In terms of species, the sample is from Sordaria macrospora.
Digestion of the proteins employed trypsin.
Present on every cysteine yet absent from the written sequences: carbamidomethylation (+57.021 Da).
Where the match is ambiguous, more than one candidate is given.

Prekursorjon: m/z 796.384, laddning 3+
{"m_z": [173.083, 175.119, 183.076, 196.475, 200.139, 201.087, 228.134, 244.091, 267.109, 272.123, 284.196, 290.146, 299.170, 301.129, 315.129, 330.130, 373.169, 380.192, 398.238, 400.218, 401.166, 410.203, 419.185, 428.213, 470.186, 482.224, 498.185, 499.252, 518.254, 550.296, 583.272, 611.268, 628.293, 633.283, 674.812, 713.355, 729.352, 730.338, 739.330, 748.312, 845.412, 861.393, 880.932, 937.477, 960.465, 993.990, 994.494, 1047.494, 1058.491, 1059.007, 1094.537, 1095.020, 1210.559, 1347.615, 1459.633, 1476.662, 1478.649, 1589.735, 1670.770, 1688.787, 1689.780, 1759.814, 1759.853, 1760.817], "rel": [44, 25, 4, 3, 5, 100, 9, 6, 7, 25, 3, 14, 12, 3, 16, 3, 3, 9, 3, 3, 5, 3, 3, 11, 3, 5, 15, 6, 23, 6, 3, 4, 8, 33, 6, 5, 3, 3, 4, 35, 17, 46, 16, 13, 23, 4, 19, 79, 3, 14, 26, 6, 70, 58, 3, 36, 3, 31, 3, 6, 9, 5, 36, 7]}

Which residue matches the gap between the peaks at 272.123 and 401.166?
They sit 129.043 apart, and that matches glutamate (E) (residue mass 129.043).

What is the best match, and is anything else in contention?
1. AEAENLAVIEHYSVLDDVEDR 99%

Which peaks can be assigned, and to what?
201.087 -> b2 | 1047.494 -> y9 | 1210.559 -> y10 | 1347.615 -> y11 | 861.393 -> y7 | 1759.853 -> y15 | 1476.662 -> y12 | 748.312 -> y6 | 633.283 -> y5 | 1589.735 -> y13 | 272.123 -> b3 | 175.119 -> y1 | 518.254 -> y4 | 960.465 -> y8 | 315.129 -> int(AEN) | 498.185 -> b5-NH3 | 290.146 -> y2 | 299.170 -> int(NLA) | 428.213 -> int(AENL) | 380.192 -> int(IEH) | 228.134 -> int(NL) | 628.293 -> b6 | 267.109 -> int(EH) | 244.091 -> int(EN) | 401.166 -> b4 | 200.139 -> int(NL-CO) | 183.076 -> b2-H2O | 993.990 -> y17++ | 611.268 -> b6-NH3 | 284.196 -> int(LAV) | 330.130 -> int(EAE) | 398.238 -> int(NLAV) | 1459.633 -> y12-NH3 | 373.169 -> a4 | 301.129 -> int(HY) | 419.185 -> y3

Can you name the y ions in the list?
y1, y2, y3, y4, y5, y6, y7, y8, y9, y10, y11, y12, y13, y15 and y17.

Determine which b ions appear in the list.
b2, b3, b4 and b6.

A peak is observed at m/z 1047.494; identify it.
You are looking at y9 at m/z 1047.494, which corresponds to the last 9 residues (SVLDDVEDR), charge 1+.